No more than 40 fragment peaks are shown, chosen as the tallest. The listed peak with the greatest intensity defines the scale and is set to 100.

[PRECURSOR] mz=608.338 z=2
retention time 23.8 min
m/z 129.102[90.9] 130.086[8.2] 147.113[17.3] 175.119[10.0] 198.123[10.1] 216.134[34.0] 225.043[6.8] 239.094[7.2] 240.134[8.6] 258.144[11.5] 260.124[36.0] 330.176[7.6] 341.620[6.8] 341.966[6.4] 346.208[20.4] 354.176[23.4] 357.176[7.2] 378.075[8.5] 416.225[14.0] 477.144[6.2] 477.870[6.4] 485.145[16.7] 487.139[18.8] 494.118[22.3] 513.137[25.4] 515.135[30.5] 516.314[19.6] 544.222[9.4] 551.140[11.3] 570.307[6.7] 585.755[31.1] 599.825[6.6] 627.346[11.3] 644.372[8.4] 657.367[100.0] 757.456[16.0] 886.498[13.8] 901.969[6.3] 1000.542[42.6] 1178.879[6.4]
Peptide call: SKNELQGIAQK
Chance of being right: 99%
Other possibilities: none close
PTMs: none | Molecular formula: C51H90N16O18 | Monoisotopic mass: 1214.6619 Da | Share of listed intensity explained: 43% | Bond coverage: 7 of 10 | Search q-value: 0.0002 | From protein: Prefoldin beta-like protein (A0A0F7SM99) | Species: Phaffia rhodozyma | Observed mass: 1214.661 Da | Stretches of unproven order: S1-K2, G7-I8, A9-Q10
Labelled peaks:
ion	m/z
y1-H2O	129.102
y1-NH3	130.086
y1	147.113
b2-H2O	198.123
b2	216.134
y2-NH3	258.144
b3	330.176
y3	346.208
NEL internal	357.176
y5	516.314
prec-NH3 2+	599.825
y6-NH3	627.346
y6	644.372
y7	757.456
y8	886.498
y9	1000.542

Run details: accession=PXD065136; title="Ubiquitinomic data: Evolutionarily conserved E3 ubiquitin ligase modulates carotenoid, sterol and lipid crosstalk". The sample analysed here came from Phaffia rhodozyma. Sample details: strain: CBS 6938; material: cells; time: 12 h culture; extract: K-ε-GG ubiquitin remnant peptide enrichment. Enzyme used for proteolysis: trypsin. Fragmentation by HCD; spectra measured on Q Exactive HF-X.